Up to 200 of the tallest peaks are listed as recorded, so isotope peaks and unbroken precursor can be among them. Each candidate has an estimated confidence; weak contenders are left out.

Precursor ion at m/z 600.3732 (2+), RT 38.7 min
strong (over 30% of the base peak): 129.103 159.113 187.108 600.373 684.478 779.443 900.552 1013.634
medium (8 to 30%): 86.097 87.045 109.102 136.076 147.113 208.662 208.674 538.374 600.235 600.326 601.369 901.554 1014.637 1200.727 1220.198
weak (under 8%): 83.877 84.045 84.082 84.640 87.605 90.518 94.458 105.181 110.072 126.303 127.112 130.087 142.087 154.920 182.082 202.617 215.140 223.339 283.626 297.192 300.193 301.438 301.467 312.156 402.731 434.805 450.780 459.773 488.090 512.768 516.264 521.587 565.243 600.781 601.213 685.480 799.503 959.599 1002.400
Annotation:
y_1: 147.113
y_6: 684.478
y_7: 799.503
y_8: 900.552
y_8++: 450.780
y_9: 1013.634
b_2: 187.108
b_3: 300.193
b_5: 516.264
y_1-H2O: 129.103
y_1-NH3: 130.087
a_2: 159.113
parent++: 600.373
int. LT: 215.140
int. PAK: 297.192
int. PAKLK: 538.374
imm. K-NH3: 84.082
imm. L/I: 86.097
y_6 13C: 685.480
y_8 13C: 901.554
y_9 13C: 1014.637
Peptide call: SVLTDPAKLKK (0.99)
Modified residues: none
Molecular formula: C54H98N14O16
Calculated monoisotopic mass: 1198.7285 Da
Precursor mass error: +2.8 ppm
Bonds covered: 5 of 10
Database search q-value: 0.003

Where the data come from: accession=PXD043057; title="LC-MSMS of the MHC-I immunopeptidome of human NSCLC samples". The sample originates from Homo sapiens. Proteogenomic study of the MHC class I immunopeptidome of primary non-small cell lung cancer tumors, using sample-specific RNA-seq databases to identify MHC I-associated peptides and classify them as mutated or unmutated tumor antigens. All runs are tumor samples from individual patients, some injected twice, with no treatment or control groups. Sample conditions: material: lung tumor tissue; clinical group: non-small cell lung carcinoma; extract: MHC class I immunoprecipitation (W6/32), eluted peptides. No protease was added before measurement. Acquired on orbitrap.